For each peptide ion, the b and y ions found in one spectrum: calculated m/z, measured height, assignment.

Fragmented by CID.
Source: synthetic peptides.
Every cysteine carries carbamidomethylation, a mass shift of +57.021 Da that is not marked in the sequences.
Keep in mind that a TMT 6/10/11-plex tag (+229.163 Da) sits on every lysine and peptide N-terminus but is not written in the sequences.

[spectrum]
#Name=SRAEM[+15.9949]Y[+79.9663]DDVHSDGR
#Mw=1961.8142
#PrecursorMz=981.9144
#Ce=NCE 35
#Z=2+
317.202=1 = b1
347.167=3 = y3
434.199=6 = y4
473.303=6 = b2
544.340=8 = b3
571.258=13 = y5
572.209=3 = y9^2+
645.726=3 = y10^2+
647.255=1 = b8^2+
670.327=100 = y6
673.383=20 = b4
765.318=3 = b10^2+
785.354=85 = y7
808.834=3 = b11^2+
820.418=4 = b5
823.817=4 = y13^2+
866.348=7 = b12^2+
894.859=8 = b13^2+
1063.448=4 = b6
1143.410=3 = y9
1178.475=51 = b7
1290.446=8 = y10
1293.502=66 = b8
1392.570=15 = b9
1490.525=5 = y12
1529.629=7 = b10
1616.661=2 = b11
1731.688=49 = b12
1788.710=3 = b13

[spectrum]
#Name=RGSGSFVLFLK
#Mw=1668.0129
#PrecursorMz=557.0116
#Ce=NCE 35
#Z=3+
318.718=2 = y3^2+
375.260=3 = y4^2+
376.276=43 = y1
411.227=12 = b6^2+
460.761=49 = b7^2+
489.360=51 = y2
517.303=100 = b8^2+
541.844=3 = y7^2+
590.837=71 = b9^2+
636.428=41 = y3
647.379=32 = b10^2+
749.512=15 = y4
821.447=6 = b6
848.581=1 = y5
920.515=12 = b7
1033.599=7 = b8

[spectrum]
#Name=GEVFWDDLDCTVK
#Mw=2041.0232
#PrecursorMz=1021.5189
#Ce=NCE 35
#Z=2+
287.192=2 = b1
376.276=35 = y1
416.234=32 = b2
475.344=9 = y2
515.303=26 = b3
576.392=9 = y3
662.371=23 = b4
690.837=2 = y9^2+
736.422=34 = y4
813.905=1 = y11^2+
848.450=11 = b5
851.449=14 = y5
963.477=47 = b6
964.534=100 = y6
1078.504=38 = b7
1079.560=79 = y7
1191.588=4 = b8
1194.587=10 = y8
1306.615=18 = b9
1380.667=6 = y9
1567.694=2 = b11

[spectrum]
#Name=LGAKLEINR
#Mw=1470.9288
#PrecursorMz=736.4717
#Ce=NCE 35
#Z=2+
289.162=6 = y2
343.254=30 = b1
400.276=14 = b2
402.246=87 = y3
414.789=7 = b4^2+
471.313=22 = b3
501.319=7 = y6^2+
531.289=16 = y4
535.852=57 = b6^2+
536.837=21 = y7^2+
565.348=42 = y8^2+
592.394=31 = b7^2+
644.373=12 = y5
649.416=47 = b8^2+
828.571=25 = b4
941.655=16 = b5
1001.630=15 = y6
1070.697=100 = b6
1072.668=22 = y7
1129.689=81 = y8
1183.781=15 = b7
1297.824=62 = b8

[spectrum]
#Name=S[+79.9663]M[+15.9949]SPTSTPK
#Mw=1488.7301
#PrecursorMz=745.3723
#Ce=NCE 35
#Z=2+
376.276=18 = y1
397.169=12 = b1
473.328=100 = y2
544.204=3 = b2
547.292=1 = y8^2+
574.376=21 = y3
631.236=12 = b3
661.408=18 = y4
728.289=19 = b4
762.456=9 = y5
829.336=6 = b5
859.509=69 = y6
916.368=8 = b6
946.541=17 = y7
1017.416=2 = b7
1093.576=16 = y8
1114.469=1 = b8

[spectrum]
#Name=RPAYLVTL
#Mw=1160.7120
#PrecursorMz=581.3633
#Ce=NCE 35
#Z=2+
233.150=19 = y2
332.218=2 = y3
359.216=8 = b4^2+
386.271=8 = b1
415.758=53 = b5^2+
445.302=3 = y4
465.292=100 = b6^2+
515.816=90 = b7^2+
554.361=3 = b3
717.424=9 = b4
776.455=4 = y7
830.509=34 = b5
929.577=59 = b6
1030.625=5 = b7

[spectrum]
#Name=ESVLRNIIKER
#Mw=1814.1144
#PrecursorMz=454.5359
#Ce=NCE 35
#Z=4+
175.119=11 = y1
331.213=2 = y3^2+
359.213=4 = b1
386.582=2 = y7^3+
387.755=5 = y4^2+
407.753=8 = b5^2+
424.277=2 = y8^3+
444.297=5 = y5^2+
446.245=6 = b2
464.774=6 = b6^2+
486.310=18 = y10^3+
501.319=18 = y6^2+
504.661=18 = b9^3+
521.316=7 = b7^2+
545.313=10 = b3
547.675=100 = b10^3+
577.858=2 = b8^2+
658.397=3 = b4
728.962=2 = y10^2+

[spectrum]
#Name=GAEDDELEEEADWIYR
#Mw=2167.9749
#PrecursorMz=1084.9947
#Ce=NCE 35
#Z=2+
338.182=2 = y2
358.229=3 = b2
451.266=3 = y3
487.271=8 = b3
541.251=1 = y8^2+
602.298=34 = b4
637.346=100 = y4
717.325=55 = b5
726.836=2 = y11^2+
752.373=3 = y5
823.410=19 = y6
841.863=1 = y13^2+
846.368=21 = b6
906.384=3 = y14^2+
941.903=3 = y15^2+
952.452=17 = y7
959.452=19 = b7
1088.495=8 = b8
1210.537=8 = y9
1217.537=19 = b9
1323.622=15 = y10
1346.580=22 = b10
1417.617=5 = b11
1452.664=46 = y11
1532.644=83 = b12
1567.691=39 = y12
1682.718=8 = y13
1718.723=5 = b13
1811.761=5 = y14
1831.807=4 = b14
1882.798=2 = y15
1994.870=5 = b15